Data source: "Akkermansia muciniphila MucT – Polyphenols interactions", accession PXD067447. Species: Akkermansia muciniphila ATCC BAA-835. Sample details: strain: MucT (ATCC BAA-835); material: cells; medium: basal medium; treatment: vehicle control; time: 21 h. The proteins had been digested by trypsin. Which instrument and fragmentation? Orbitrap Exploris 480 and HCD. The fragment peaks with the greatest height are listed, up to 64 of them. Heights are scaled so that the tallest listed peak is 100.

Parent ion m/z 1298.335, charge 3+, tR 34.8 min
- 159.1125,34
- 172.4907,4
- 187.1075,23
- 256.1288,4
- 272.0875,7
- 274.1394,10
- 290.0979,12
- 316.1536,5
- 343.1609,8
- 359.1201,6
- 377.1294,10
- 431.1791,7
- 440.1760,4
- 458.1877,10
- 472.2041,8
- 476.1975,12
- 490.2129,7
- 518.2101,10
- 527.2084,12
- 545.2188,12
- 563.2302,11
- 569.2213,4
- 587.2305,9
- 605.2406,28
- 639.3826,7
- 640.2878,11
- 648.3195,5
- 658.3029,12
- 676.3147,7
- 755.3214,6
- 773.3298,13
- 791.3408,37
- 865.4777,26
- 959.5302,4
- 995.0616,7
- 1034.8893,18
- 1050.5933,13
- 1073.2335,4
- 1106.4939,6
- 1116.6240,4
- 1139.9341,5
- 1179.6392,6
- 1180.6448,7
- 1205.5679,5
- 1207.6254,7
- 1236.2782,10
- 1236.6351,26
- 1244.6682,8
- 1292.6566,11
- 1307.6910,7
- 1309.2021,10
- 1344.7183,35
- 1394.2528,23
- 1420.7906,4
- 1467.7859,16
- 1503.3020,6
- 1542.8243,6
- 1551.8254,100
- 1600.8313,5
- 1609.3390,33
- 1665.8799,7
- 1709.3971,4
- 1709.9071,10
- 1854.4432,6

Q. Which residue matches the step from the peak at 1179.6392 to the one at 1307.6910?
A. The gap amounts to 128.0518; the matching residue is glutamine (Q) at residue mass 128.0586.

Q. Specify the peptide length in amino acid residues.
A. 35 amino acid residues.

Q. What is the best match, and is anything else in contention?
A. SVSSDSLDPAFVAEEQEIAKQQLIQEGKPEHLLEK (0.99)

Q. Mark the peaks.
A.
159.1125 → a2
187.1075 → b2
256.1288 → b3-H2O
272.0875 → int(SSD-H2O)
274.1394 → b3
290.0979 → int(SSD)
343.1609 → b4-H2O
377.1294 → int(SSDS)
431.1791 → int(DSLD)
458.1877 → b5-H2O
476.1975 → b5
545.2188 → b6-H2O
563.2302 → b6
639.3826 → y5
648.3195 → a7
658.3029 → b7-H2O
676.3147 → b7
773.3298 → b8-H2O
791.3408 → b8
865.4777 → y7
995.0616 → y17(2+)
1050.5933 → y9
1106.4939 → b11
1179.6392 → y10
1180.6448 → y10+i
1205.5679 → b12
1244.6682 → y21(2+)
1292.6566 → precursor-NH3(3+)
1307.6910 → y11
1309.2021 → y22(2+)
1344.7183 → y23(2+)
1394.2528 → y24(2+)
1420.7906 → y12
1467.7859 → y25(2+)
1503.3020 → y26(2+)
1542.8243 → y27-H2O(2+)
1551.8254 → y27(2+)
1600.8313 → y28-NH3(2+)
1609.3390 → y28(2+)
1665.8799 → y29(2+)
1709.3971 → y30(2+)
1709.9071 → y30(2+)+i